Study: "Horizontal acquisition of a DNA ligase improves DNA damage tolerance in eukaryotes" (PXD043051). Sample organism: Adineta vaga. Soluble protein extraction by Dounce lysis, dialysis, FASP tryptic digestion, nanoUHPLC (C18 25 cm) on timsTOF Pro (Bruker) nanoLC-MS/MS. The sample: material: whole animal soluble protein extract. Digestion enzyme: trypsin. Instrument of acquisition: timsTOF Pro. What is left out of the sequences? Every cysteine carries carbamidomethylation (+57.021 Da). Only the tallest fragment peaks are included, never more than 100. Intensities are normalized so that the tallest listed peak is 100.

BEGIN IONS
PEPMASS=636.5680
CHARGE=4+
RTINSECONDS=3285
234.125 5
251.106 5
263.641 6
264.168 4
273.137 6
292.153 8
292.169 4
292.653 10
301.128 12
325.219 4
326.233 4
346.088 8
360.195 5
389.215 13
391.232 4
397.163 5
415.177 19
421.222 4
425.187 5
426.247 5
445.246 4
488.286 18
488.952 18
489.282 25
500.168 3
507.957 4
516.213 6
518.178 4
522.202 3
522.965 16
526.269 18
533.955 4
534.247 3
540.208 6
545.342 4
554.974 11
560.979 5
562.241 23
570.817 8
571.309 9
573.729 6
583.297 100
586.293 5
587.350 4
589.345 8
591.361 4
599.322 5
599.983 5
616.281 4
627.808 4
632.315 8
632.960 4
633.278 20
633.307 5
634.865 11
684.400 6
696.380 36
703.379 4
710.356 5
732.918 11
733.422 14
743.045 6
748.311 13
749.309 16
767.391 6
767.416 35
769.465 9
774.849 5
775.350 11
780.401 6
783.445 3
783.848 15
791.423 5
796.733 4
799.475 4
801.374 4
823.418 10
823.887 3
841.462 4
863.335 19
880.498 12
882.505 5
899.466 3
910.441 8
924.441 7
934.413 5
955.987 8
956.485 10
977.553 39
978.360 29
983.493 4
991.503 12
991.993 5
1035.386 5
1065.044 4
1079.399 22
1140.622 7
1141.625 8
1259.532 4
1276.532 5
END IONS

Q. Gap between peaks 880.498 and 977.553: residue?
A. The interval measures 97.055 and matches proline (P), residue mass 97.053.

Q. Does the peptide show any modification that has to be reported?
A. No, none to report.

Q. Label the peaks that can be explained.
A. 389.215 [y3]; 526.269 [y4]; 263.641 [y4++]; 583.297 [y5]; 292.153 [y5++]; 696.380 [y6]; 767.416 [y7]; 880.498 [y8]; 977.553 [y9]; 489.282 [y9++]; 1140.622 [y10]; 570.817 [y10++]; 634.865 [y11++]; 684.400 [y12++]; 732.918 [y13++]; 488.952 [y13+++]; 783.445 [y14++]; 560.979 [y15+++]; 599.322 [y16+++]; 955.987 [y17++]; 991.503 [y18++]; 1065.044 [y19++]; 710.356 [y19+++]; 301.128 [b2]; 415.177 [b3]; 562.241 [b4]; 633.278 [b5]; 748.311 [b6]; 863.335 [b7]; 978.360 [b8]; 1079.399 [b9]; 540.208 [b9++]; 783.848 [b13++]; 924.441 [b16++]; 397.163 [b3-H2O]; 774.849 [b13-H2O++]; 273.137 [a2]; 534.247 [a4]; 632.315 [precursor-NH3++++]; 346.088 [int. DDD]; 391.232 [int. VKY]; 445.246 [int. YPLA]; 488.286 [int. PVKY]; 589.345 [int. PLAIGH]; 733.422 [y13++ M+1]; 956.485 [y17++ M+1]; 1141.625 [y10 M+1]

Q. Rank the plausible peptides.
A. HYNFADDDTPVKYPLAIGHVDR, confident

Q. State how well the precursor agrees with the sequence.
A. Expected m/z 636.5633; deviation +7.4 ppm.

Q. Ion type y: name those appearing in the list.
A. y3, y4, y5, y6, y7, y8, y9, y10, y11, y12, y13, y14, y15, y16, y17, y18 and y19.